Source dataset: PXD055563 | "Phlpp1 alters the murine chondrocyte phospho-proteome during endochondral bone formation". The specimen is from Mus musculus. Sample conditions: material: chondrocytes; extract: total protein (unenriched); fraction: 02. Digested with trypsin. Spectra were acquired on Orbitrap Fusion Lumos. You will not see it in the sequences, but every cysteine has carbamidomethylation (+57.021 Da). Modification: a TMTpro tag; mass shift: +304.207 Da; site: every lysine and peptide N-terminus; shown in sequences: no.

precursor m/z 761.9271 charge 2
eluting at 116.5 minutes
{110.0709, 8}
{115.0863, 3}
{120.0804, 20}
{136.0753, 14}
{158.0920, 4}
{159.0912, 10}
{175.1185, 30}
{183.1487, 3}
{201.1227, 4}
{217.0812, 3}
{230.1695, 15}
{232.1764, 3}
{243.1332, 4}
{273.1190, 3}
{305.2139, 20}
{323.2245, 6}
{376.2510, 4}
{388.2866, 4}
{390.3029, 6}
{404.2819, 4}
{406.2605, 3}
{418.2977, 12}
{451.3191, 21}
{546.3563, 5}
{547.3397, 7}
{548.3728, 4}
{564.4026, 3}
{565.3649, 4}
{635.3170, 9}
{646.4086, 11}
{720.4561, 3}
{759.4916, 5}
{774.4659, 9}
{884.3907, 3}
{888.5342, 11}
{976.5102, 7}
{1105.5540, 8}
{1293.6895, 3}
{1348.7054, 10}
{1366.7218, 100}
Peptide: IEVIEIMTDR (firm, 99%)
Formula: C60[13C]7H116N14[15N]2O21S
Calculated mass: 1521.8397 Da
Mass error: -0.0 ppm
Bond coverage: 6 of 9
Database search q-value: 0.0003
Assigned peaks: 175.12 y1, 305.21 tag ion, 418.30 b1, 888.53 b5, 646.41 b3, 635.32 y5, 1105.55 y9, 547.34 b2, 976.51 y8, 390.30 a1, 759.49 b4, 158.09 y1-NH3, 273.12 y2-NH3